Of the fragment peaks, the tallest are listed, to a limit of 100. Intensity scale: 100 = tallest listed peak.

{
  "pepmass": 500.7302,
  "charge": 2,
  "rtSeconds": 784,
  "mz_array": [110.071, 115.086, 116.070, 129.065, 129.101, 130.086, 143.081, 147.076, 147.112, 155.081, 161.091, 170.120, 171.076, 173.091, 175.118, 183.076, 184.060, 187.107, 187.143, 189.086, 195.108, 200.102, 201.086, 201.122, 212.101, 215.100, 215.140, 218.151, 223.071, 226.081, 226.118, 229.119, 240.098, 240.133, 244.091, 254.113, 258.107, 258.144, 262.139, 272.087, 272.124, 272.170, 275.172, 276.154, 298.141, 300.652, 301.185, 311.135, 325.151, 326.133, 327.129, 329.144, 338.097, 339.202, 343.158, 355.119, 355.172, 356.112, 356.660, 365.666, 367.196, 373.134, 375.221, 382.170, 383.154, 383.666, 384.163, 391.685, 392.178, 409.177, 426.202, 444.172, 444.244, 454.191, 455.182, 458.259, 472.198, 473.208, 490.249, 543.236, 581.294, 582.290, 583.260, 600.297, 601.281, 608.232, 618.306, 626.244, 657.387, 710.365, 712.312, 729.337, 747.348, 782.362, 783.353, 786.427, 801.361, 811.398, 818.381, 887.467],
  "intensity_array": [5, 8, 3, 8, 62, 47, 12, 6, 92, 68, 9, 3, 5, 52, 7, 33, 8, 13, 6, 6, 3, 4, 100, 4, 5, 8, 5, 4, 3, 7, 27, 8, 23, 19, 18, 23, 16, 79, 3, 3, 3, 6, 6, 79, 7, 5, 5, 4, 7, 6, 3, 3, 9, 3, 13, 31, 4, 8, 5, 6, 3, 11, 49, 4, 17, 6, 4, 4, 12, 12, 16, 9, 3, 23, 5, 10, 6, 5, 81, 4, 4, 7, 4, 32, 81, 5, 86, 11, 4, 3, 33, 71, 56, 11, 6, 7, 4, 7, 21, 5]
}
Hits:
1) [Glu->pyro-Glu]-EAAEQDVEK: 75%
Neutral mass: 999.446 Da
Annotation: 201.086 -> AE internal, 147.112 -> y1, 618.306 -> y5, 601.281 -> y5-NH3, 490.249 -> y4, 276.154 -> y2, 258.144 -> y2-H2O, 729.337 -> y6-H2O, 155.081 -> a2, 129.101 -> y1-H2O, 747.348 -> y6, 173.091 -> AE-CO internal, 375.221 -> y3, 130.086 -> y1-NH3, 183.076 -> b2, 600.297 -> y5-H2O, 226.118 -> a3, 254.113 -> b3, 240.098 -> EQ-H2O internal, 818.381 -> y7, 244.091 -> QD internal, 383.154 -> b4, 258.107 -> EQ internal, 343.158 -> QDV internal, 187.107 -> DV-CO internal, 143.081 -> AA internal, 626.244 -> b6, 373.134 -> EQD internal, 444.172 -> AEQD internal, 229.119 -> VE internal, 215.100 -> DV internal, 115.086 -> AA-CO internal, 365.666 -> y6-NH3++, 472.198 -> EQDV internal, 608.232 -> b6-H2O, 300.652 -> y5-H2O++, 201.122 -> VE-CO internal, 801.361 -> y7-NH3, 311.135 -> AEQ-H2O internal, 329.144 -> AEQ internal, 272.124 -> AAE internal

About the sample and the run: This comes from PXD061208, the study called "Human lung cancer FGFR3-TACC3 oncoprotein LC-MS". This sample is of Homo sapiens origin. The study looks for interaction partners that may mediate oncogenesis driven by the FGFR3-TACC3 fusion in lung cancer. FLAG immunoprecipitates from A549 cells expressing FGFR3 or one of two FGFR3-TACC3 fusion variants (FTS, FTL) were analysed by label-free quantitative proteomics. The digest was prepared with trypsin. Spectra were recorded on Orbitrap Exploris 480 using HCD fragmentation.